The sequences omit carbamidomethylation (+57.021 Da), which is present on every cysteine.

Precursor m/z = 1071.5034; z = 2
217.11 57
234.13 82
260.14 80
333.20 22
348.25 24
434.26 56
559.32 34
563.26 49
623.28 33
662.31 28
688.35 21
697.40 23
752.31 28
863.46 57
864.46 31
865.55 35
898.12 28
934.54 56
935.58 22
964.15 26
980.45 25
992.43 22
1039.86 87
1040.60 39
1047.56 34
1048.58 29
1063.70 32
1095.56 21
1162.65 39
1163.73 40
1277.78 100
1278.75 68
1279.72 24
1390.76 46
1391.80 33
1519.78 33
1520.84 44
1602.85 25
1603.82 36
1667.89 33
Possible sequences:
- SEMKM[Oxidation]EIDDLASNVETVSK (prob. 98%)
Chemical formula: C87H148N22O36S2
Calculated mass: 2140.9868 Da
Error: +2.5 ppm
Share of listed intensity explained: 65%
Backbone bonds with an ion: 14 of 18
Protein match: Myosin-2 (MYH2, Q9UKX2)
Protein's organism: Homo sapiens
Neutral mass: 2140.992 Da
Identified fragments:
m/z 234.13: y2 +SK
m/z 333.20: y3 +V
m/z 434.26: y4 +T
m/z 563.26: y5 +E
m/z 662.31: y6 +V
m/z 863.46: y8 +SN
m/z 934.54: y9 +A
m/z 1047.56: y10 +L
m/z 1162.65: y11 +D
m/z 1277.78: y12 +D
m/z 1390.76: y13 +I
m/z 1519.78: y14 +E
m/z 898.12: y16²⁺ +KM[Oxidation]
m/z 217.11: b2 +SE
m/z 348.25: b3 +M
m/z 623.28: b5 +KM[Oxidation]
m/z 752.31: b6 +E
m/z 865.55: b7 +I
m/z 980.45: b8 +D
m/z 1095.56: b9 +D
m/z 864.46: y8 isotope
m/z 935.58: y9 isotope
m/z 1048.58: y10 isotope
m/z 1278.75: y12 isotope
m/z 1391.80: y13 isotope

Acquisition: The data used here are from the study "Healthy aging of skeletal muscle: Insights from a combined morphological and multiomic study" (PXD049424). This sample is of Homo sapiens origin. Label-free proteomic profiling of healthy human skeletal muscle biopsies from two groups, to describe molecular differences in muscle under physiological conditions. The proteomes of the two groups were compared as part of a combined morphological, transcriptomic and proteomic study. Conditions of this sample: material: skeletal muscle biopsy; clinical group: healthy (no neuromuscular disorder); extract: whole tissue protein lysate, tryptic digest. Proteins were cut into peptides with trypsin. How were the spectra acquired? On Orbitrap Fusion Lumos, using HCD. Fragment m/z values are accurate only to about 0.5.